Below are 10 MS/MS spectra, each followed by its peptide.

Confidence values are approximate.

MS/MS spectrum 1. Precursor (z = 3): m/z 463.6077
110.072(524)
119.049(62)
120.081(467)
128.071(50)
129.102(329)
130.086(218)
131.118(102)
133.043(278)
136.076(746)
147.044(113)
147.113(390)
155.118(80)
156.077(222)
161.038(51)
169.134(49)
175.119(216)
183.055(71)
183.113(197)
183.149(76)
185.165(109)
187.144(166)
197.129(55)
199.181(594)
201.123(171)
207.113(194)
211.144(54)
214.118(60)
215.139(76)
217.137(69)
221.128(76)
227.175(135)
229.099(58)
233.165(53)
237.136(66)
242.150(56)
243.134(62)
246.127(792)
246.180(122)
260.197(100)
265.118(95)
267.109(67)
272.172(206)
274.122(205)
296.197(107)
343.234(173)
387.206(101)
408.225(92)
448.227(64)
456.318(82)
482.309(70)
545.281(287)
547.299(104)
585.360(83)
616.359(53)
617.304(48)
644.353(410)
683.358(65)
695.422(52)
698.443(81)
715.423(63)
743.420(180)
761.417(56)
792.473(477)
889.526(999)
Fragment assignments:
y(8)	889.526
a(2)	199.181
imm H	110.072
y(7)	792.473
int PPNVHV	644.353
y(1)	147.113
y(1)-H2O	129.102
int PPNVH	545.281
imm C(cam)	133.043
y(1)-NH3	130.086
b(2)	227.175
y(2)	246.180
int PNVHV	547.299
b(3)	387.206
int PPNV	408.225
y(4)	482.309
int PNVH	448.227
y(6)	695.422
Proposed sequence: LLC(cam)LPPNVHVVK
Probability correct: 99%
Mods: carbamidomethylation on C3 | Intensity explained: 45% | Bond coverage: 8 of 11 | Observed mass: 1387.801 Da | Stretches of unproven order: N7-V8, H9-V10

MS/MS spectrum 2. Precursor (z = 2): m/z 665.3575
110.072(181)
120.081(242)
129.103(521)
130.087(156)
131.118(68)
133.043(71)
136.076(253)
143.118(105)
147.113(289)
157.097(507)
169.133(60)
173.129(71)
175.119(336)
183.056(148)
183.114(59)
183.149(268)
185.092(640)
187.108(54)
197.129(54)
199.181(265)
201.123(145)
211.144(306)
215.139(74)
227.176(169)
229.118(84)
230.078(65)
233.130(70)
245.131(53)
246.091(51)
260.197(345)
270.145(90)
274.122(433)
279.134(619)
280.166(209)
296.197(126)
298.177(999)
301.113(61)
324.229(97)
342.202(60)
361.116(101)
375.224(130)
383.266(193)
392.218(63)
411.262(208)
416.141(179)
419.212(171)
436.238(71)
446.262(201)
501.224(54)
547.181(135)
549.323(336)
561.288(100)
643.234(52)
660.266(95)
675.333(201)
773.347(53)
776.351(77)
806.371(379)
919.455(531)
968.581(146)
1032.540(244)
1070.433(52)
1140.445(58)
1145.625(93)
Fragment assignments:
b(3)	298.177
b(2)	185.092
y(8)	919.455
y(1)-H2O	129.103
a(2)	157.097
y(7)	806.371
y(2)	260.197
int PL	211.144
y(1)	147.113
int PL-CO	183.149
int LI-CO	199.181
y(9)	1032.540
b(3)-H2O	280.166
b(4)	411.262
y(4)	446.262
y(6)	675.333
a(4)	383.266
int NDAD	416.141
int LI	227.176
y(1)-NH3	130.087
int DL-CO	201.123
y(3)	375.224
int MND	361.116
y(5)	561.288
int PLI	324.229
y(10)	1145.625
int DL	229.118
int ND	230.078
int NDA	301.113
int IM	245.131
int MN	246.091
Proposed sequence: SPLIIMNDADLK
Probability correct: 99%
Mods: none | Intensity explained: 63% | Bond coverage: 10 of 11 | Observed mass: 1328.700 Da | Stretches of unproven order: S1-P2

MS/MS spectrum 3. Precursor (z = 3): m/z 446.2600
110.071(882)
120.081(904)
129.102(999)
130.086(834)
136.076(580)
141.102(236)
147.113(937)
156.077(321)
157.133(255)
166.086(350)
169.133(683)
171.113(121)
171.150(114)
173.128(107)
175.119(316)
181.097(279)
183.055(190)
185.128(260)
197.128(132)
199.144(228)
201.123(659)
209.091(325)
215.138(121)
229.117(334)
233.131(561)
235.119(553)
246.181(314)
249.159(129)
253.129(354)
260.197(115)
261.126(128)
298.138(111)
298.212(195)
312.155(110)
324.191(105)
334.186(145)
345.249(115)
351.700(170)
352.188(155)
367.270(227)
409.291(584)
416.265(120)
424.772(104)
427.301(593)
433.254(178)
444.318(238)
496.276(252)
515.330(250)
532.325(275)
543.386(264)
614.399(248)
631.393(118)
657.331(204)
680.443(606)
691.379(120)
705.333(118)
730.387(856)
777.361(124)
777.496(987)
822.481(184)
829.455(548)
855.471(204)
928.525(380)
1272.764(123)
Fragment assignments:
y(1)-H2O	129.102
y(7)	777.496
y(1)	147.113
imm H	110.071
b(7)-CH4SO	730.387
y(1)-NH3	130.086
y(6)	680.443
a(2)	233.131
b(8)-CH4SO	829.455
b(9)-CH4SO	928.525
y(2)	246.181
int PHVVV	532.325
y(5)	543.386
b(5)-CH4SO	496.276
y(4)	444.318
b(6)	657.331
int VVV	298.212
int PHVV	433.254
int PHV	334.186
b(2)-CH4SO	197.128
b(2)	261.126
int PHVVVV	631.393
y(3)	345.249
b(3)-CH4SO	312.155
y(3)++	173.128
y(8)++	424.772
Proposed sequence: M(ox)LDIAPHVVVVK
Probability correct: 99%
Mods: oxidation on M1 | Intensity explained: 49% | Bond coverage: 9 of 11 | Observed mass: 1335.758 Da | Stretches of unproven order: M1-L2, D3-I4

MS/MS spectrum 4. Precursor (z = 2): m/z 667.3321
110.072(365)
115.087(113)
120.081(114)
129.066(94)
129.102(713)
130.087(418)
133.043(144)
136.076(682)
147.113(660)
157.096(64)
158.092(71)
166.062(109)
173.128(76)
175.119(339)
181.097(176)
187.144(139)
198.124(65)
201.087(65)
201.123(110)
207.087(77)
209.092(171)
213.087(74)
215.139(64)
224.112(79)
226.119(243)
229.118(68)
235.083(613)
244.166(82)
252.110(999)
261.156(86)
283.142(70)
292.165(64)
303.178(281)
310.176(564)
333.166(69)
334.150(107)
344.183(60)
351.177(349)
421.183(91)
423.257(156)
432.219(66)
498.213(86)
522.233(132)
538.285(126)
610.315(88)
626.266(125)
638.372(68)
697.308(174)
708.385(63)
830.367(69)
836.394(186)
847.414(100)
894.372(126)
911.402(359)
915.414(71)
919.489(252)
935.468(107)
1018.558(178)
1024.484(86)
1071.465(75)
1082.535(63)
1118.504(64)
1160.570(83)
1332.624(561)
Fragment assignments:
b(2)	252.110
y(1)-H2O	129.102
imm Y	136.076
y(1)	147.113
b(2)-NH3	235.083
y(2)	310.176
y(1)-NH3	130.087
imm H	110.072
b(8)	911.402
b(3)	351.177
y(8)-CH4SO	919.489
y(9)-CH4SO	1018.558
b(6)	697.308
y(3)	423.257
y(4)	538.285
b(8)-NH3	894.372
b(5)	626.266
int DI-CO	201.123
b(3)-NH3	334.150
y(10)++	610.315
b(9)	1024.484
b(4)	498.213
a(2)	224.112
b(3)-H2O	333.166
int DI	229.118
y(2)-H2O	292.165
y(9)	1082.535
y(6)	708.385
Proposed sequence: NHVM(ox)QAVDIYK
Probability correct: 99%
Mods: oxidation on M4 | Intensity explained: 64% | Bond coverage: 10 of 10 | Observed mass: 1332.650 Da | Stretches of unproven order: none

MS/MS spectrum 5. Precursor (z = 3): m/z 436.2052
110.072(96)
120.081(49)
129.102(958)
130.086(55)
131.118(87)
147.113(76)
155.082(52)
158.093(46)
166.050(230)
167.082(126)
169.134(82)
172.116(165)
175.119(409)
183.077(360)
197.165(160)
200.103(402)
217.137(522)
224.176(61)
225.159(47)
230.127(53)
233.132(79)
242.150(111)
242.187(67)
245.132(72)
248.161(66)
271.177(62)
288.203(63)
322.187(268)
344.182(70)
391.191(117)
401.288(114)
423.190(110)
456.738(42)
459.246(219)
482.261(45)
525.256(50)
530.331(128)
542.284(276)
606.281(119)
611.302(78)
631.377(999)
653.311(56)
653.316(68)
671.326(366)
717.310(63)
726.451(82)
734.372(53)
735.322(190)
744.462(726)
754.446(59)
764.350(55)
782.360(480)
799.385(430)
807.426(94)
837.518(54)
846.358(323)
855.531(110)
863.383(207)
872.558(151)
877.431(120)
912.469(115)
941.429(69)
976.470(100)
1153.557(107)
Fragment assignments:
y(6)-CH4SO	799.385
y(1)	175.119
b(2)	200.103
y(5)-CH4SO	671.326
b(2)-NH3	183.077
y(6)-NH3	846.358
y(4)-CH4SO	542.284
y(2)	322.187
y(3)	459.246
y(6)	863.383
y(5)	735.322
y(4)	606.281
y(7)-CH4SO	912.469
y(6)-H2O++	423.190
y(7)	976.470
imm H	110.072
y(5)-H2O	717.310
y(3)++	230.127
imm F	120.081
y(1)-NH3	158.093
Proposed sequence: AQMLQEM(ox)HFR
Probability correct: 99%
Mods: oxidation on M7 | Intensity explained: 37% | Bond coverage: 8 of 9 | Observed mass: 1305.594 Da | Stretches of unproven order: A1-Q2

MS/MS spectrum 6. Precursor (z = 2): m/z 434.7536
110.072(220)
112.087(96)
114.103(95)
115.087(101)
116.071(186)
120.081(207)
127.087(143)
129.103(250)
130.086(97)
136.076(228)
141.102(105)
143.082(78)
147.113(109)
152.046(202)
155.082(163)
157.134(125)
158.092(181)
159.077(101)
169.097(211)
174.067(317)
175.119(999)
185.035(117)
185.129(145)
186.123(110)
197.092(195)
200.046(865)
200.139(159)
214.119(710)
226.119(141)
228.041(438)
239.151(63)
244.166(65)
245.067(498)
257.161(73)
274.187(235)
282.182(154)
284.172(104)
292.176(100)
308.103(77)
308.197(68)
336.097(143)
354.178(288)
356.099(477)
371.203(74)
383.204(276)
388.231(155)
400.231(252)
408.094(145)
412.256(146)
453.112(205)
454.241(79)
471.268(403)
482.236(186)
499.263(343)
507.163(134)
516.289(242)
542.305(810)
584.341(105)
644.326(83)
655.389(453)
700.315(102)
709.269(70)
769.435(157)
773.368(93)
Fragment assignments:
y(1)	175.119
y(5)	542.305
b(2)	214.119
y(6)	655.389
y(4)	471.268
y(3)-NH3	383.204
y(3)	400.231
b(2)-NH3	197.092
y(1)-NH3	158.092
y(7)	769.435
a(2)	186.123
imm R-NH3	112.087
y(4)-NH3	454.241
Proposed sequence: VNIAAPQR
Probability correct: 99%
Mods: none | Intensity explained: 34% | Bond coverage: 6 of 7 | Observed mass: 867.493 Da | Stretches of unproven order: P6-Q7

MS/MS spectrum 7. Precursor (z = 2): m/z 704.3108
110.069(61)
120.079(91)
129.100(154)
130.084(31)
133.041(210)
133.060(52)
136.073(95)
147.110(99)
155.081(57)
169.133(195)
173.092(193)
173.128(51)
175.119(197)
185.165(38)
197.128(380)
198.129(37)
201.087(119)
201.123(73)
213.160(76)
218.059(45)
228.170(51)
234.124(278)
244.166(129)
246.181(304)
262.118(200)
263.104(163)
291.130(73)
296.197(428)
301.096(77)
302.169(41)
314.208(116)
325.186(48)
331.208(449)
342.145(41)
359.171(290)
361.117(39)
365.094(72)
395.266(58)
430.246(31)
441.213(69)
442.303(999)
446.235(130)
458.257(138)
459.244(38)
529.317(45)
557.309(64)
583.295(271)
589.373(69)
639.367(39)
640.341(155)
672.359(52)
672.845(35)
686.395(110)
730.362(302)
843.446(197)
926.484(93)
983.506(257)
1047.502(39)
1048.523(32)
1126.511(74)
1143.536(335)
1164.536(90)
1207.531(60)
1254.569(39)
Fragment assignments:
y(3)	331.208
y(10)-CH4SO	1143.536
y(6)	730.362
y(5)	583.295
y(9)-CH4SO	983.506
y(7)	843.446
y(1)	175.119
a(2)	173.092
y(4)	446.235
b(2)	201.087
y(8)-CH4SO	926.484
imm F	120.079
int C(cam)GM(ox)	365.094
imm H	110.069
y(10)	1207.531
y(9)	1047.502
b(3)	361.117
Proposed sequence: AEC(cam)GM(ox)LFHDGVR
Probability correct: 99%
Mods: carbamidomethylation on C3 and oxidation on M5 | Intensity explained: 33% | Bond coverage: 8 of 11 | Observed mass: 1406.607 Da | Stretches of unproven order: A1-E2, G4-M5, G10-V11

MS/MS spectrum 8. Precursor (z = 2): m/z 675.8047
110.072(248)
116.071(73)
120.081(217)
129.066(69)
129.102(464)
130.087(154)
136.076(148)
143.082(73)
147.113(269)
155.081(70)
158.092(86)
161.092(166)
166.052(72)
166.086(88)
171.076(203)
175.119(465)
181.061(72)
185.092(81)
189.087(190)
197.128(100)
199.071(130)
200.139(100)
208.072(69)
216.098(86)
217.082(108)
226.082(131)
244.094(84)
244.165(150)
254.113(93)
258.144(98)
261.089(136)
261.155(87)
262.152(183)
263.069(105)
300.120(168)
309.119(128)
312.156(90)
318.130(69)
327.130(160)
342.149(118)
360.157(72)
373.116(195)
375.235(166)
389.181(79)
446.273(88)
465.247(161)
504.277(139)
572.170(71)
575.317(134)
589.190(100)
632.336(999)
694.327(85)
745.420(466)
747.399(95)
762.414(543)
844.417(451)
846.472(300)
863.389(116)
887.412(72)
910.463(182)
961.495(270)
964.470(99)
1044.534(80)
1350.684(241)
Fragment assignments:
y(1)	175.119
y(8)	844.417
y(3)	375.235
b(2)	261.089
b(3)-H2O	342.149
y(4)	446.273
y(1)-NH3	158.092
b(3)	360.157
Proposed sequence: EMVM(ox)PGEDASLR
Probability correct: 90%
Mods: oxidation on M4 | Intensity explained: 15% | Bond coverage: 6 of 11 | Observed mass: 1349.595 Da | Stretches of unproven order: E1-M2, P5-D8, S10-L11

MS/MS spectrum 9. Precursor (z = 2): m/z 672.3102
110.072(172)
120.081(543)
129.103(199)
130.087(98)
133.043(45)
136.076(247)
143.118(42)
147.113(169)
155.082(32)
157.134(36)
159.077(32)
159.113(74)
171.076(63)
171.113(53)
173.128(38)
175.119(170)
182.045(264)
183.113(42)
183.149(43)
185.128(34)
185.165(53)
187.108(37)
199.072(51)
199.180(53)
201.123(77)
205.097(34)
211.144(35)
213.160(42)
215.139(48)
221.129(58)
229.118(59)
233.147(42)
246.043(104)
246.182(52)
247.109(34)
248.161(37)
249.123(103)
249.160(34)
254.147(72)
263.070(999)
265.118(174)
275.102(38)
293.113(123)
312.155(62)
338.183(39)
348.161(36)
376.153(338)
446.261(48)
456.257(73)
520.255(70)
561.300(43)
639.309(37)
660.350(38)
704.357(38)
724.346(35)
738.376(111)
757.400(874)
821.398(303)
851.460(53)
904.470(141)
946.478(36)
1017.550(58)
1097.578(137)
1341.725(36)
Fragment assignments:
b(2)	263.070
y(7)-CH4SO	757.400
imm F	120.081
b(3)	376.153
y(7)	821.398
y(1)	175.119
y(8)-CH4SO	904.470
y(4)-CH4SO	456.257
y(4)	520.255
b(3)-CH4SO	312.155
y(9)-CH4SO	1017.550
b(2)-CH4SO	199.072
y(6)-CH4SO	660.350
a(3)	348.161
y(6)	724.346
Proposed sequence: DM(ox)LFPGFPTM(ox)R
Probability correct: 99%
Mods: oxidation on M2 and oxidation on M10 | Intensity explained: 51% | Bond coverage: 6 of 10 | Observed mass: 1342.606 Da | Stretches of unproven order: D1-M2, G6-F7, P8-M10

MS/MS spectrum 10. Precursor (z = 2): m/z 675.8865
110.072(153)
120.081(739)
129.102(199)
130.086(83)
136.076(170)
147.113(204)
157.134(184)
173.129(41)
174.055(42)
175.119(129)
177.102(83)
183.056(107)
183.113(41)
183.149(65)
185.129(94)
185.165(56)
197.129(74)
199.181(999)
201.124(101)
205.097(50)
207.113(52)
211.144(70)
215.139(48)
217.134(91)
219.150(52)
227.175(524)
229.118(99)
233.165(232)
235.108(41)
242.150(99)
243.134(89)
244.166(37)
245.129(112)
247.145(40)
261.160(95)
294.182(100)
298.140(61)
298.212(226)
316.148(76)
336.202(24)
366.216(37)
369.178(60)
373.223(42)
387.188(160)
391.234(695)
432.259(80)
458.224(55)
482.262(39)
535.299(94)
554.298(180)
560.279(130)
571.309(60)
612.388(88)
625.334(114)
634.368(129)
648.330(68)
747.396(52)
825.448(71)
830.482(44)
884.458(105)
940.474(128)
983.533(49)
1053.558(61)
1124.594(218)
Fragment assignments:
a(2)	199.181
imm F	120.081
y(3)	391.234
b(2)	227.175
b(3)	298.212
y(10)	1124.594
y(1)	147.113
y(1)-H2O	129.102
int IA-CO	157.134
y(4)	554.298
imm Y	136.076
int AIDS	387.188
y(8)	940.474
y(5)	625.334
int PF	245.129
int SI	201.124
y(2)	294.182
int ID	229.118
int IA	185.129
int PF-CO	217.134
y(1)-NH3	130.086
int IDS	316.148
y(7)	825.448
int IDS-H2O	298.140
y(9)	1053.558
int AY-CO	207.113
y(3)-H2O	373.223
int AY	235.108
int SI-CO	173.129
int SI-H2O	183.113
Proposed sequence: LIAIDSIAYPFK
Probability correct: 99%
Mods: none | Intensity explained: 69% | Bond coverage: 9 of 11 | Observed mass: 1349.758 Da | Stretches of unproven order: S6-I7

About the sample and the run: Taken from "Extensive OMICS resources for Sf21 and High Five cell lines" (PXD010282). Species listed for the study: Spodoptera frugiperda and Trichoplusia ni. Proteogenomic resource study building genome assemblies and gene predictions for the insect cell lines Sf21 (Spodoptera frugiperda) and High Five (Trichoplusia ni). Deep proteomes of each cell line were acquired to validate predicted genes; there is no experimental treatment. Proteins were proteolysed with trypsin. The peak lists were processed by MaxQuant, which moves fragments of known charge to their 1+ m/z.